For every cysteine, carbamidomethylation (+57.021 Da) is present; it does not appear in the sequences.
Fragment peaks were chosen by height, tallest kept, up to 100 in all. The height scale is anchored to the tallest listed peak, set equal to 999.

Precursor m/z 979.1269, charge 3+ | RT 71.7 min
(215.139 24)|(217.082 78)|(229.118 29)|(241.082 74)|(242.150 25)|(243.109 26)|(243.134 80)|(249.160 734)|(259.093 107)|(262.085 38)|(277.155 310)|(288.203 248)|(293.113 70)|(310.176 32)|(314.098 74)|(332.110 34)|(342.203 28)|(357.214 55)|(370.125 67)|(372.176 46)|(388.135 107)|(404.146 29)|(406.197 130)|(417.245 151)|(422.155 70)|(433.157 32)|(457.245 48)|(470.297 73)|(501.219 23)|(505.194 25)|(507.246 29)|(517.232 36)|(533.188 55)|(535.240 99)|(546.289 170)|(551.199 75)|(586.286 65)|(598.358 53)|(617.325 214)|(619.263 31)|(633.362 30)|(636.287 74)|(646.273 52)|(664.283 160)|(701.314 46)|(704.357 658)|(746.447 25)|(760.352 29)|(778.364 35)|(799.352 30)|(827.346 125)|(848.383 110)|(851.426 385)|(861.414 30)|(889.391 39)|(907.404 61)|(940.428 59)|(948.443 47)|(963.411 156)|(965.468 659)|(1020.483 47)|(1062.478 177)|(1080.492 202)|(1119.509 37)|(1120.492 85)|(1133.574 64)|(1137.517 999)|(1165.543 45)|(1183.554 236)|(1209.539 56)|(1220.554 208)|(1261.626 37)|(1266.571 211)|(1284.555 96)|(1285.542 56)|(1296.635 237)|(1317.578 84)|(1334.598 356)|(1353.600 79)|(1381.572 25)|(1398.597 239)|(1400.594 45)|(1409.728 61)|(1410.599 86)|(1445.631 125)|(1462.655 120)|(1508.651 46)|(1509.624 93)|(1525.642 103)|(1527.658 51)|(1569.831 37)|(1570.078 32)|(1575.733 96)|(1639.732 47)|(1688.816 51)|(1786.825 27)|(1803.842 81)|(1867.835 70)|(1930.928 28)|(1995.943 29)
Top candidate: YLEEEYIKDLLQNM(ox)GDNFSAEEIR
Chance of being right: 99%
Also possible: none in contention
Elemental formula: C128H195N31O46S
Monoisotopic mass: 2934.3593 Da
Mass error: -0.2 ppm
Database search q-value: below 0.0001
From protein: Myosin regulatory light chain, putative (G4LUD9)
Taxon: Schistosoma mansoni
Stretches of unproven order: Y1-L2, I23-R24
Ions assigned: 1137.517: y_10 | 249.160: a_2 | 965.468: y_8 | 704.357: y_6 | 851.426: y_7 | 1334.598: y_12-CH4SO | 277.155: b_2 | 288.203: y_2 | 1398.597: y_12 | 1296.635: b_10 | 1183.554: b_9 | 617.325: y_5 | 1220.554: y_11-CH4SO | 1080.492: y_9 | 1062.478: y_9-H2O | 546.289: y_4 | 664.283: b_5 | 417.245: y_3 | 406.197: b_3 | 827.346: b_6 | 1462.655: y_13-CH4SO | 259.093: int(EE) | 388.135: int(EEE) | 535.240: b_4 | 1284.555: y_11 | 1575.733: y_14-CH4SO | 1509.624: y_13-NH3 | 1120.492: y_10-NH3 | 1803.842: y_16-CH4SO | 243.134: int(LE) | 551.199: int(EEEY) | 241.082: int(EE-H2O) | 636.287: a_5 | 470.297: int(IKDL) | 422.155: int(EEY) | 293.113: int(EY) | 1867.835: y_16 | 370.125: int(EEE-H2O) | 1409.728: b_11 | 940.428: b_7 | 357.214: int(IKD) | 646.273: b_5-H2O | 1688.816: y_15-CH4SO | 1639.732: y_14 | 948.443: y_8-NH3 | 372.176: int(LEE) | 1508.651: y_13-H2O | 1165.543: b_9-H2O | 262.085: int(NM(ox)) | 1119.509: y_10-H2O | 517.232: b_4-H2O | 799.352: a_6 | 404.146: int(EEY-H2O) | 1995.943: y_17 | 229.118: int(DL) | 507.246: a_4 | 342.203: int(DLL) | 243.109: int(QN) | 242.150: int(LQ) | 1381.572: y_12-NH3 | 215.139: int(LE-CO) | 501.219: int(LEEE)
Probable second peptide in the scan: DTDTDGSGFVDFDEFYK/2 at m/z 979.40, with 217.082: b_2 | 310.176: y_2 | 332.110: b_3 | 433.157: b_4 | 457.245: y_3 | 586.286: y_4 | 701.314: y_5 | 848.383: y_6 | 963.411: y_7 | 1209.539: y_9 | 1266.571: y_10 | 1353.600: y_11 | 1525.642: y_13

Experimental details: The sample analysed here came from Schistosoma mansoni. Recorded for this sample: material: esophageal fragment; time: adult, 45 days after mouse infection. Enzyme: trypsin.